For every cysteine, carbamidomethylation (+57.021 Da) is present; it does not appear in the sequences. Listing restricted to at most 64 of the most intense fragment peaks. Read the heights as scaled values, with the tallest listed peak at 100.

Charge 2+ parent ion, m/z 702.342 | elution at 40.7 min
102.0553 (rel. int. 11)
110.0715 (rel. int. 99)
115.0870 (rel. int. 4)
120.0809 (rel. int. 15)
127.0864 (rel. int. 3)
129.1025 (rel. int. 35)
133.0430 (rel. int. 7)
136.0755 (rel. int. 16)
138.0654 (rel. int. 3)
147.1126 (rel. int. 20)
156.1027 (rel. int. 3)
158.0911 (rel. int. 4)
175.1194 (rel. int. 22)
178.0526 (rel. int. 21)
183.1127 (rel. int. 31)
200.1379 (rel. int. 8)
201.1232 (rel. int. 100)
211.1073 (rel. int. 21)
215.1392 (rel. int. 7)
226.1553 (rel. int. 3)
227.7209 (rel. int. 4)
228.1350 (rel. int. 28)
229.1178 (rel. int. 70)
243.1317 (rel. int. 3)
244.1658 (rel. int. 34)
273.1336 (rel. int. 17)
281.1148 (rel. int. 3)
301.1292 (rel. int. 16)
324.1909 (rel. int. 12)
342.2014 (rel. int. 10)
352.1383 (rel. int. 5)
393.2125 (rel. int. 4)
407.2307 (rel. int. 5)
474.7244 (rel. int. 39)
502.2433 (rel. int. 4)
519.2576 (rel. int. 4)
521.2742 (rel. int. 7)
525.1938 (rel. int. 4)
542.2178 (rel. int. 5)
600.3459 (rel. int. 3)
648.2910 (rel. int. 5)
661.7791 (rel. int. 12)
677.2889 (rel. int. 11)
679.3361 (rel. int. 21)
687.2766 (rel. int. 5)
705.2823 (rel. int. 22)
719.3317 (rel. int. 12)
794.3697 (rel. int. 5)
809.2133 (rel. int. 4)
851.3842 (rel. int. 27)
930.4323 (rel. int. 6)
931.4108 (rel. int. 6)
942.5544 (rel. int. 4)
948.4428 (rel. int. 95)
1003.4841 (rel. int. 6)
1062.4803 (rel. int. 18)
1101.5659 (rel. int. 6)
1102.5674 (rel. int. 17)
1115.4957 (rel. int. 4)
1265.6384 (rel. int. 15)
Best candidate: EVINPGDGTNYPK
Probability: 0.99
Mods: none
Calculated mass: 1402.6729 Da
Explained intensity: 60%
Bond coverage: 10 of 12
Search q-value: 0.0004
Measured neutral mass: 1402.669 Da
Order taken from the database: E1-V2, G8-T9
Interpreted peaks:
102.0553 → a1
129.1025 → y1-H2O
136.0755 → imm(Y)
147.1126 → y1
200.1379 → int(IN-CO)
201.1232 → a2
211.1073 → b2-H2O
226.1553 → y2-H2O
228.1350 → int(IN)
229.1178 → b2
244.1658 → y2
324.1909 → b3-H2O
342.2014 → b3
407.2307 → y3
474.7244 → y9 2+
521.2742 → y4
542.2178 → int(PGDGTN)
679.3361 → y6
794.3697 → y7
851.3842 → y8
930.4323 → y9-H2O
931.4108 → y9-NH3
948.4428 → y9
1062.4803 → y10

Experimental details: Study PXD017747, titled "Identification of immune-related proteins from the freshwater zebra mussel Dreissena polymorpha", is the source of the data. Sample from Dreissena polymorpha. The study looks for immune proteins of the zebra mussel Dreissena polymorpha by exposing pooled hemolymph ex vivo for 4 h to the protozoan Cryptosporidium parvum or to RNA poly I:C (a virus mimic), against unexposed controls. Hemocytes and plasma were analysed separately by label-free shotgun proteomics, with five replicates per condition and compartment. The protease used was trypsin. Instrument = Q Exactive HF.